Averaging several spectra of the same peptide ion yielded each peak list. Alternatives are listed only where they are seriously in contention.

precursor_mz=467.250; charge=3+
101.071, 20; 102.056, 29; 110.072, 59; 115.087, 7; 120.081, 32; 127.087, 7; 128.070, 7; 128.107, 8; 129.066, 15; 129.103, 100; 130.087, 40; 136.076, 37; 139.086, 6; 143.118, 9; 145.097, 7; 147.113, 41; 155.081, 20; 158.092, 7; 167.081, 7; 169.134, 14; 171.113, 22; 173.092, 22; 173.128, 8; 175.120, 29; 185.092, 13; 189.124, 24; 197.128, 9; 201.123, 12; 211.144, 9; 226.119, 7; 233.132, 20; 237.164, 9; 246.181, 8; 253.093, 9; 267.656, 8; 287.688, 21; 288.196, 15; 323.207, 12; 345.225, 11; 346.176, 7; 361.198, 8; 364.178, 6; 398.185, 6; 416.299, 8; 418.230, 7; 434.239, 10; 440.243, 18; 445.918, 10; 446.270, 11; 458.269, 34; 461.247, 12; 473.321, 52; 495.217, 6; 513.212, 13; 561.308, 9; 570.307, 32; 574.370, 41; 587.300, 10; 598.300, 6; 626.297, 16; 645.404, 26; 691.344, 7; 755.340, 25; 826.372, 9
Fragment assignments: 147.113 [y1 +K]; 416.299 [y3 +IR]; 473.321 [y4 +G]; 237.164 [y4^2+]; 574.370 [y5 +T]; 287.688 [y5^2+]; 645.404 [y6 +A]; 323.207 [y6^2+]; 570.307 [y10^2+]; 398.185 [b3 +M(ox)IH]; 513.212 [b4 +D]; 626.297 [b5 +L]; 755.340 [b6 +E]; 826.372 [b7 +A]; 129.103 [y1-18]; 130.087 [y1-17]; 561.308 [y10-18^2+]; 197.128 [b2-64]; 691.344 [b6-64]; 233.132 [a2]; 598.300 [a5]; 445.918 [precursor-64^3+]; 461.247 [precursor-18^3+]; 143.118 [internal GI-28]; 145.097 [internal AT-28]; 155.081 [internal AT-18]; 171.113 [internal GI]; 173.092 [internal AT]; 253.093 [internal HD]; 495.217 [internal HDLE]; 102.056 [E immonium]; 110.072 [H immonium]
Top candidate: M(ox)IHDLEATGIRK (prob. 0.99)
Chemical formula: C59H102N18O19S
Monoisotopic mass: 1398.7289 Da
Matched intensity: 63%
Backbone bonds with an ion: 9 of 11
Protein match: Ribosomal RNA large subunit methyltransferase J (rlmJ, P37634)
Taxon: Escherichia coli

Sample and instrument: Source species: Escherichia coli. Fragmentation by HCD.